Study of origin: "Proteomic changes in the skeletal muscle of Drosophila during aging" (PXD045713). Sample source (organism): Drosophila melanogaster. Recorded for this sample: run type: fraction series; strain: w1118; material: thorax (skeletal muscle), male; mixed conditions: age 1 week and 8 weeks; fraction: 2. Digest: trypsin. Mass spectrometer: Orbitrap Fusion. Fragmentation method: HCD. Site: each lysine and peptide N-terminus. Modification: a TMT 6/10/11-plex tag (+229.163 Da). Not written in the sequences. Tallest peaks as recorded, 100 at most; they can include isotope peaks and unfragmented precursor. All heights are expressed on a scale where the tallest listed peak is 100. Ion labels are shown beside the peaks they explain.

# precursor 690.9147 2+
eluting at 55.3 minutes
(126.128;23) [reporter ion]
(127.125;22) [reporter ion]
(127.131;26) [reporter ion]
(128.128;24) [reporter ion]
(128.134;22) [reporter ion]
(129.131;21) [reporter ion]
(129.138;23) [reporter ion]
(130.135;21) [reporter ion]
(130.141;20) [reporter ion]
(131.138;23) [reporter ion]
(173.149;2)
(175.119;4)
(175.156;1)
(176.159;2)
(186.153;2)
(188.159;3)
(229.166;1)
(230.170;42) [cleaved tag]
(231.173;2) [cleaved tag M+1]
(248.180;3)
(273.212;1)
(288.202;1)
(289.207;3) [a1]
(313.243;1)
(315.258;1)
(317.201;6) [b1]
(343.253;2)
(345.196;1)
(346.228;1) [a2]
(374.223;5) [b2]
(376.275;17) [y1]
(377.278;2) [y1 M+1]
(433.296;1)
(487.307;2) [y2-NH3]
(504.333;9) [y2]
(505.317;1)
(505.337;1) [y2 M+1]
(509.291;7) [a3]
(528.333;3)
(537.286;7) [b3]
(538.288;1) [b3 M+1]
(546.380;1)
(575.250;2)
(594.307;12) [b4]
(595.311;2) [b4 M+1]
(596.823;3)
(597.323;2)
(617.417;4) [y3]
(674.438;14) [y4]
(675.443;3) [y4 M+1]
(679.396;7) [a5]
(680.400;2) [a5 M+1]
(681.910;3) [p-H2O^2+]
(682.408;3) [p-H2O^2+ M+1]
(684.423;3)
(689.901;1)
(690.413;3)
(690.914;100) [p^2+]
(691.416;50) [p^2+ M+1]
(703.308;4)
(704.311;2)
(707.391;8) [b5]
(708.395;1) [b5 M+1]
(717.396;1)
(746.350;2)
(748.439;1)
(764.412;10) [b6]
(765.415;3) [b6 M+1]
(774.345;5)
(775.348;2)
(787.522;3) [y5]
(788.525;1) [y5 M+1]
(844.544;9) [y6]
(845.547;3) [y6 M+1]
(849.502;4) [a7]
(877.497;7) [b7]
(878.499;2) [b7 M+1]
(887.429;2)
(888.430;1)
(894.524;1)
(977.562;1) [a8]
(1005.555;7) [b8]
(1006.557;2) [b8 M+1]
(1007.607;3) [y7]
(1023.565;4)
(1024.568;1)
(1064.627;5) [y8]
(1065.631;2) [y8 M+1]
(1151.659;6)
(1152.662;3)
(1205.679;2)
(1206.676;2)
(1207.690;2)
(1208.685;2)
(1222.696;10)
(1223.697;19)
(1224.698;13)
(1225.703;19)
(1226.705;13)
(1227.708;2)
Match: SGYGIGLQK
Est. probability: 0.99
Calculated monoisotopic mass: 1379.8178 Da
Precursor error: -2.2 ppm
Explained intensity: 78%
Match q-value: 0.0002
Protein: Glutamate [NMDA] receptor subunit 1 (Nmdar1, Q24418)
Taxon: Drosophila melanogaster
Neutral mass: 1379.815 Da